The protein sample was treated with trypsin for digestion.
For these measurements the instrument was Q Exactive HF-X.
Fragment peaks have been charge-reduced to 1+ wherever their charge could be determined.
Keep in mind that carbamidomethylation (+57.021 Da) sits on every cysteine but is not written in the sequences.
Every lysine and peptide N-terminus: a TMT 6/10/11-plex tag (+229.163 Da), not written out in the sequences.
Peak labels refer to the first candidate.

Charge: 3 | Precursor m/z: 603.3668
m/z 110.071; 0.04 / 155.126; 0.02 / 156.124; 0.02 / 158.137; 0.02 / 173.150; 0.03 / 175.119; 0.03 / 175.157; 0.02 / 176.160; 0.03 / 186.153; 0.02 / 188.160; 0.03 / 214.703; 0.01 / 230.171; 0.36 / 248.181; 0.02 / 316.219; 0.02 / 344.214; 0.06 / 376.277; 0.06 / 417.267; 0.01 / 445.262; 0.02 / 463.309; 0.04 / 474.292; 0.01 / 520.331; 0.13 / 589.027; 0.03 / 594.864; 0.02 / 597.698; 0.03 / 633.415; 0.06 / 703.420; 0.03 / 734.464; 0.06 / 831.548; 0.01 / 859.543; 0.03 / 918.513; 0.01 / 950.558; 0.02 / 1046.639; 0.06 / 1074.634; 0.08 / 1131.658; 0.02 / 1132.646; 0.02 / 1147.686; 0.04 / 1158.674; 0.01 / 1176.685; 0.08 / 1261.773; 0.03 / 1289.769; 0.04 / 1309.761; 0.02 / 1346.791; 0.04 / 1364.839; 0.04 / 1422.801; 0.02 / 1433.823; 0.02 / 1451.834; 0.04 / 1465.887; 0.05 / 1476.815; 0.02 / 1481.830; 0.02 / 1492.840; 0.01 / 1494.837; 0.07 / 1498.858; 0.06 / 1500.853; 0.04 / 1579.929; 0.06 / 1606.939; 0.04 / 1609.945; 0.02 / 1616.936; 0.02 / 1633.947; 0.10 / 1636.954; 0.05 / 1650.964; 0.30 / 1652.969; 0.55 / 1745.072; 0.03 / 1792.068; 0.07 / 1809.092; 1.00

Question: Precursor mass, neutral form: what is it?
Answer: The value is 1807.079 Da, the product of (m/z − 1.00728) and 3.

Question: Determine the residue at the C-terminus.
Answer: Lysine, symbol K.

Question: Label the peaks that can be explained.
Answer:
376.277,y1 +K
463.309,y2 +S
520.331,y3 +G
633.415,y4 +L
734.464,y5 +T
344.214,b1 +N
445.262,b2 +T
859.543,b4 +GK
1074.634,b6 +SQ
316.219,a1
417.267,a2
474.292,a3
831.548,a4
1046.639,a6
597.698,precursor-NH3+++
230.171,whole tag

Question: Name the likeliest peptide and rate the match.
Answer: NTGKSQTLGSK (prob. 0.99)

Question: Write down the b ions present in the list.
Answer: b1, b2, b4 and b6.

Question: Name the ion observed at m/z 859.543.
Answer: The ion b4 gives the peak at m/z 859.543; it corresponds to the first 4 residues (NTGK), charge 1+.

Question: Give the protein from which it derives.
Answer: G kinase-anchoring protein 1 (GKAP1, Q5VSY0), residues 38 to 48.

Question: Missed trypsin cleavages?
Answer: 1 (after K4).